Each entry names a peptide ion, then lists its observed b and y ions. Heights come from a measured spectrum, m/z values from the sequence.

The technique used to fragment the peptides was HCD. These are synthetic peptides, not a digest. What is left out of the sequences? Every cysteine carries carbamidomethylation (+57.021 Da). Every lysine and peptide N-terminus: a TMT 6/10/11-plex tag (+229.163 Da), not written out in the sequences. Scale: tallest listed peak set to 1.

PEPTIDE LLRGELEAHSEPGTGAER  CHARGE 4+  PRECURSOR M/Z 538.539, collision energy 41
<pre>
* 520.819/1.000 = b7++
* 556.337/0.970 = b8++
* 687.342/0.610 = y7
* 590.289/0.320 = y6
* 175.119/0.200 = y1
* 432.220/0.130 = y4
* 533.268/0.130 = y5
* 344.175/0.110 = y7++
* 399.755/0.110 = b5++
* 445.924/0.110 = b10+++
* 624.867/0.110 = b9++
* 1040.630/0.090 = b7
* 416.914/0.080 = b9+++
* 456.297/0.060 = b6++
* 1111.667/0.060 = b8
* 343.254/0.050 = b1
* 903.417/0.050 = y9
* 668.383/0.040 = b10++
* 816.385/0.040 = y8
* 306.723/0.030 = b3++
* 375.199/0.030 = y3
* 304.162/0.020 = y2
* 488.938/0.020 = b11+++
* 732.904/0.020 = b11++
</pre>

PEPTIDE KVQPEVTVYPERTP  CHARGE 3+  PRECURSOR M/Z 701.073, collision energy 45
<pre>
* 407.781/1.000 = b3++
* 520.829/0.840 = b5++
* 294.218/0.510 = b1++
* 343.752/0.400 = b2++
* 587.428/0.310 = b1
* 570.363/0.280 = b6++
* 599.315/0.250 = y5
* 620.887/0.250 = b7++
* 373.219/0.210 = y3
* 116.071/0.160 = y1
* 814.555/0.140 = b3
* 762.378/0.130 = y6
* 962.494/0.110 = y8
* 686.497/0.100 = b2
* 1287.658/0.100 = y11
* 502.262/0.080 = y4
* 217.118/0.070 = y2
* 456.308/0.070 = b4++
* 1061.563/0.070 = y9
* 861.446/0.060 = y7
* 1040.651/0.050 = b5
* 1190.605/0.040 = y10
* 300.161/0.030 = y5++
* 670.421/0.020 = b8++
* 1139.719/0.020 = b6
* 1240.767/0.020 = b7
* 1514.785/0.020 = y13
</pre>

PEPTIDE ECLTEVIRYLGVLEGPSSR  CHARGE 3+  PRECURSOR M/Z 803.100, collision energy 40
<pre>
* 503.257/1.000 = y5
* 862.418/0.740 = b5
* 901.474/0.500 = y9
* 961.486/0.480 = b6
* 175.119/0.410 = y1
* 1177.621/0.350 = y11
* 782.424/0.330 = b11++
* 831.958/0.310 = b12++
* 632.328/0.280 = b3
* 953.021/0.280 = b14++
* 1014.558/0.280 = y10
* 888.486/0.260 = y16++
* 359.213/0.250 = b1
* 519.243/0.230 = b2
* 745.384/0.220 = y7
* 773.441/0.210 = y14++
* 615.839/0.180 = b8++
* 733.375/0.170 = b4
* 981.532/0.170 = b15++
* 1025.043/0.160 = y18++
* 1074.570/0.130 = b7
* 1117.090/0.130 = b18++
* 446.236/0.120 = y4
* 844.452/0.120 = y8
* 262.151/0.080 = y2
* 945.028/0.080 = y17++
* 1073.574/0.070 = b17++
* 667.365/0.060 = y12++
* 837.962/0.050 = y15++
* 723.907/0.040 = y13++
* 753.913/0.040 = b10++
* 349.183/0.030 = y3
* 697.371/0.030 = b9++
</pre>